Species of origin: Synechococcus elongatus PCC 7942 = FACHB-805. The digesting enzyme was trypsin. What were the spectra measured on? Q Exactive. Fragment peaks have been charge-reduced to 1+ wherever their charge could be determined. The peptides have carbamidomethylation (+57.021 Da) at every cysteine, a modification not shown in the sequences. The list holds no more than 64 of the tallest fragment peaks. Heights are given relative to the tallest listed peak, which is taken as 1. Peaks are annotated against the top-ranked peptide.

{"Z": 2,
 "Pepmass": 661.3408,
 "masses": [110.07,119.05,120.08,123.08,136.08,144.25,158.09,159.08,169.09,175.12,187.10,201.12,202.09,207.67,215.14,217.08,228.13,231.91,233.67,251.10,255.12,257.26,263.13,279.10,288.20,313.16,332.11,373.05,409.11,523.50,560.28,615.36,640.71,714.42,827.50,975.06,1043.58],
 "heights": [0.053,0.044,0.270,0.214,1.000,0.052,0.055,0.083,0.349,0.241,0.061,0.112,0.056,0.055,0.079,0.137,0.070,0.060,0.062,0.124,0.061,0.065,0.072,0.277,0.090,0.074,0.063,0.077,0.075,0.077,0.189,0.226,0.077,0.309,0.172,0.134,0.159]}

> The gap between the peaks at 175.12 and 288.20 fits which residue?
Between the peaks lies a gap of 113.08, matching leucine or isoleucine (L/I), for which the residue mass is 113.08.

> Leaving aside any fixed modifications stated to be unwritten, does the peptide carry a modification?
No.

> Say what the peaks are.
y1 +R 175.12
y2 +L 288.20
y5 +QQA 615.36
y6 +V 714.42
y7 +L 827.50
y9 +SE 1043.58
b2 +YD 279.10
y1-NH3 158.09
a2 251.10
int SE 217.08
int VQ 228.13
int DSE 332.11
immonium Y 136.08

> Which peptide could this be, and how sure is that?
YDSELVQQALR
Confidence: near certain